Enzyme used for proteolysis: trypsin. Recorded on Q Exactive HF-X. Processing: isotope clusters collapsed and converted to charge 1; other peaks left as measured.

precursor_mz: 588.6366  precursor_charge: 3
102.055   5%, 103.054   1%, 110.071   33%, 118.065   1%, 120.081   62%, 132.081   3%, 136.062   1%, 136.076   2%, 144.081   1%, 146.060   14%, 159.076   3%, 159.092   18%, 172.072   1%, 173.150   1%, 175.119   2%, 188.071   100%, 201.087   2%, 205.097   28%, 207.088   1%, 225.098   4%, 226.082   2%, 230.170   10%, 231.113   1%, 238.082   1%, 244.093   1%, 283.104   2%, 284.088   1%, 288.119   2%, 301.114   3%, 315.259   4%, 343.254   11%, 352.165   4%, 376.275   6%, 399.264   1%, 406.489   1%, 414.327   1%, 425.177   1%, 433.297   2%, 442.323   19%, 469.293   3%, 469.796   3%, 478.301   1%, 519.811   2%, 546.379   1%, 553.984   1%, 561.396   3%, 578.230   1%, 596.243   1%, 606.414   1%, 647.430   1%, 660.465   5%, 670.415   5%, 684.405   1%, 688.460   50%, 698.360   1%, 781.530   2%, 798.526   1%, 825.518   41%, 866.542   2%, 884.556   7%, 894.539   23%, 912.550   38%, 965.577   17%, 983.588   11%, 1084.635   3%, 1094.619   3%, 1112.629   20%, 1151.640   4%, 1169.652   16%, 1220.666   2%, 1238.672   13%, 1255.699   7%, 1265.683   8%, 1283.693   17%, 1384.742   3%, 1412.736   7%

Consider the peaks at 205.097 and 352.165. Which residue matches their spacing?
Gap of 147.068 observed, consistent with residue mass 147.068 for phenylalanine (F).

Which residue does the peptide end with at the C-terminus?
That is tryptophan (W).

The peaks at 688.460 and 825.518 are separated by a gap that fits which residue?
A residue mass of 137.059, that of histidine (H), matches the observed gap of 137.058.

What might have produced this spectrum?
- (tmt)-LVFVHSAEGNEFW | very strong, 99%

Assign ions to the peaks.
y(1)+ 205.097, y(2)+ 352.165, b(1)+ 343.254, b(2)+ 442.323, b(4)+ 688.460, b(5)+ 825.518, b(6)+ 912.550, b(7)+ 983.588, b(8)+ 1112.629, b(9)+ 1169.652, b(10)+ 1283.693, b(11)+ 1412.736, y(4)-NH3+ 578.230, b(6)-H2O+ 894.539, b(7)-H2O+ 965.577, b(8)-H2O+ 1094.619, b(9)-H2O+ 1151.640, b(10)-H2O+ 1265.683, b(11)-NH3++ 698.360, a(1)+ 315.259, a(2)+ 414.327, a(3)+ 561.396, a(4)+ 660.465, a(6)+ 884.556, a(8)+ 1084.635, a(10)+ 1255.699, a(11)+ 1384.742, SA internal 159.076, GN internal 172.072, AE internal 201.087, HS-H2O internal 207.088, HS internal 225.098, NE-H2O internal 226.082, NE internal 244.093, EGN-H2O internal 283.104, SAE internal 288.119, EGN internal 301.114, HSAE internal 425.177, immonium E 102.055, immonium H 110.071, immonium F 120.081, immonium W 159.092, cleaved tag 230.170

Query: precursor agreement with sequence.
The error is -0.1 ppm, given a calculated m/z of 588.6367.

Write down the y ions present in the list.
y1 and y2.